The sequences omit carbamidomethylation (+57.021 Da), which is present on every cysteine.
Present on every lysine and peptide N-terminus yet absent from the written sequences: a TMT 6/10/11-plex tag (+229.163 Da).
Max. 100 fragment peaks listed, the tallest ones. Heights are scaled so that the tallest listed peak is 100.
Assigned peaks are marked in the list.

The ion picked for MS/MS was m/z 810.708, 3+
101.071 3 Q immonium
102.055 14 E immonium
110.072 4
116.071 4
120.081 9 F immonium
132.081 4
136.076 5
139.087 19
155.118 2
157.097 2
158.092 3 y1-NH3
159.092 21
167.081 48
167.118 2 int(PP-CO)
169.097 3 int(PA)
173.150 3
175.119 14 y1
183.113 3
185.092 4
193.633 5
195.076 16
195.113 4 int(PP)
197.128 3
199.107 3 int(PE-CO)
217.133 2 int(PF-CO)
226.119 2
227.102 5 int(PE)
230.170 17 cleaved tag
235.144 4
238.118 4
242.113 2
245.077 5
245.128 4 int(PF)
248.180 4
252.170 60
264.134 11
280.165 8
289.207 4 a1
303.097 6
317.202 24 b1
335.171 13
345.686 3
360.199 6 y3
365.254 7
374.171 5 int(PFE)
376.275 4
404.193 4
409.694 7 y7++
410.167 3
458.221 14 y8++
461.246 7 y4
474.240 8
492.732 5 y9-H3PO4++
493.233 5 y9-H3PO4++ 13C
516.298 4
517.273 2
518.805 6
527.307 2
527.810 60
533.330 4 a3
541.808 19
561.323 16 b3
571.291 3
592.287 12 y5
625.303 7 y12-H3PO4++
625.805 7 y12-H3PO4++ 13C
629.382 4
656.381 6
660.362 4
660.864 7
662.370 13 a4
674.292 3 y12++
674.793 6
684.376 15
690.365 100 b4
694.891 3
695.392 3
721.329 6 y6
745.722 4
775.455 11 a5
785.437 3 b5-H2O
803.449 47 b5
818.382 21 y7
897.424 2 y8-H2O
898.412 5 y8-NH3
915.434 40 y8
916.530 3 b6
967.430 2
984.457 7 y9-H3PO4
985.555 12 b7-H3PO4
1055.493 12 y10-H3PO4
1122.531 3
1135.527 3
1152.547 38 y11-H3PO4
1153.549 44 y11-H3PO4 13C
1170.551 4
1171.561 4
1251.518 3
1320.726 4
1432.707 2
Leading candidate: SPFEIIS(ph)PPAS(ph)PPEMTGQR (prob. 0.99)
Modified residues: phosphorylation on S7 and phosphorylation on S11
Elemental formula: C98[13C]4H163N24[15N]O37P2S
Calculated mass: 2429.0942 Da
Intensity explained: 55%
Cleavages seen: 13 of 18
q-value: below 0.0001
Source protein: Microtubule-associated protein 1A (Map1a, Q9QYR6)
Residues: 1762-1780

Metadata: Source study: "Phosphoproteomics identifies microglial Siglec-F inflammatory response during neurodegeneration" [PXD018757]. Organism of origin: Mus musculus. Peptides were generated by digestion with trypsin. Fragmentation method: HCD.